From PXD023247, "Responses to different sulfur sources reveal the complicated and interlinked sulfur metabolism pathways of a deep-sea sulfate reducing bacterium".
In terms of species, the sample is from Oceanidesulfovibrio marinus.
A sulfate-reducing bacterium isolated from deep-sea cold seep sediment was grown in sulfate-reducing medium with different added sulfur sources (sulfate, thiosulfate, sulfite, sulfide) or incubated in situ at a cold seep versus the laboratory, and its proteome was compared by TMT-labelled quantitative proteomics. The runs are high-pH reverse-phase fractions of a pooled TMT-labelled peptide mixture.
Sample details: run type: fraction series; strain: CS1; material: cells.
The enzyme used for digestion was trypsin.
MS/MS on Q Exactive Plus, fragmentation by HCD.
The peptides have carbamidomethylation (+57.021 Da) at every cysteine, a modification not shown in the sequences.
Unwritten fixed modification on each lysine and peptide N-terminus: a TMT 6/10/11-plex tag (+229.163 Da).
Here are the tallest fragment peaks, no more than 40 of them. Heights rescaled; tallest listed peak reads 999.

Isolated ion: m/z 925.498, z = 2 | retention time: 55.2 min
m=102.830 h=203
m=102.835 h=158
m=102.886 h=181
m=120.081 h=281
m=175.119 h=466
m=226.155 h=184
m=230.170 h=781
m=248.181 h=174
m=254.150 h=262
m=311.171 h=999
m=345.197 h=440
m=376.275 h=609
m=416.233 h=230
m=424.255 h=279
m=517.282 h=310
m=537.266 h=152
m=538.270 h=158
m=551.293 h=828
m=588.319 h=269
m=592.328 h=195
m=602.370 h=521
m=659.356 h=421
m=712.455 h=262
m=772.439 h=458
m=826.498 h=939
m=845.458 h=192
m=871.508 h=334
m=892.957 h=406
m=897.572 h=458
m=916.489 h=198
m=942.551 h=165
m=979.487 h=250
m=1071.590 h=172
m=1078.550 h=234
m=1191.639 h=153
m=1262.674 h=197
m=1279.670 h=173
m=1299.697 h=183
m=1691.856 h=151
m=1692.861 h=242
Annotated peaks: 175.119 y1, 230.170 whole tag, 345.197 b1, 416.233 b2, 517.282 b3, 551.293 y4, 588.319 b4, 659.356 b5, 772.439 b6, 871.508 b7, 916.489 p-H2O++, 942.551 b8, 979.487 y8, 1071.590 b9, 1078.550 y9, 1191.639 y10, 1262.674 y11, 1299.697 b11
Putative peptide: DATAALVAELDNYVR 99%
Molecular formula: C78[13C]4H133N20[15N]O27
Share of listed intensity explained: 46%
Measured neutral mass: 1848.981 Da
Order taken from the database: L10-D11, N12-V14